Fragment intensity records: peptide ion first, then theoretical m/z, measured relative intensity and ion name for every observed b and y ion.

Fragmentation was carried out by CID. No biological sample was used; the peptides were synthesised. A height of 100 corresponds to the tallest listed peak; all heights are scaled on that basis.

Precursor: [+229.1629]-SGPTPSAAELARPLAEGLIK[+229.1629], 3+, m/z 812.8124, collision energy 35
317.202;8% b1
374.224;8% b2
376.276;19% y1
471.276;1% b3
489.360;11% y2
535.345;4% y8²⁺
572.324;19% b4
602.444;4% y3
613.395;4% y9²⁺
648.914;2% y10²⁺
659.465;28% y4
684.378;31% b12²⁺
705.456;49% y11²⁺
756.409;4% b6
769.977;2% y12²⁺
788.508;7% y5
789.446;4% b14²⁺
805.496;2% y13²⁺
824.965;5% b15²⁺
827.446;5% b7
841.014;7% y14²⁺
859.545;7% y6
884.530;2% y15²⁺
889.486;31% b16²⁺
898.483;4% b8
917.997;11% b17²⁺
933.057;32% y16²⁺
972.629;2% y7
974.539;24% b18²⁺
983.580;7% y17²⁺
1027.526;23% b9
1031.081;26% b19²⁺
1032.107;29% y18²⁺
1060.617;44% y19²⁺
1069.682;37% y8
1140.610;100% b10
1211.647;4% b11
1409.904;1% y11

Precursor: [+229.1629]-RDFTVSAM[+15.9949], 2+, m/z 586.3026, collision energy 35
166.053;3% y1
237.090;11% y2
324.122;12% y3
375.211;6% b4²⁺
386.271;4% b1
423.191;5% y4
424.745;23% b5²⁺
468.261;44% b6²⁺
501.298;57% b2
503.780;100% b7²⁺
524.238;3% y5
648.367;6% b3
671.307;18% y6
749.414;5% b4
848.483;25% b5
935.515;9% b6
1006.552;23% b7

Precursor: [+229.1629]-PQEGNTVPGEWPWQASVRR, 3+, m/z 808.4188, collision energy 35
294.682;2% y5²⁺
327.223;1% b1
331.220;2% y2
358.712;1% y6²⁺
430.288;3% y3
451.751;3% y7²⁺
455.282;14% b2
500.278;18% y8²⁺
517.320;4% y4
584.324;34% b3
588.358;6% y5
593.317;100% y9²⁺
641.346;9% b4
657.839;4% y10²⁺
686.349;5% y11²⁺
716.416;8% y6
734.876;71% y12²⁺
755.389;23% b5
784.410;13% y13²⁺
834.934;5% y14²⁺
856.436;42% b6
891.955;4% y15²⁺
902.495;10% y7
920.466;51% y16²⁺
955.505;73% b7
984.987;12% y17²⁺
999.548;17% y8
1049.017;4% y18²⁺
1052.557;2% b8
1109.579;5% b9
1125.069;66% b18²⁺
1185.628;7% y9
1238.621;34% b10
1314.670;2% y10
1371.692;1% y11
1424.701;9% b11
1468.744;8% y12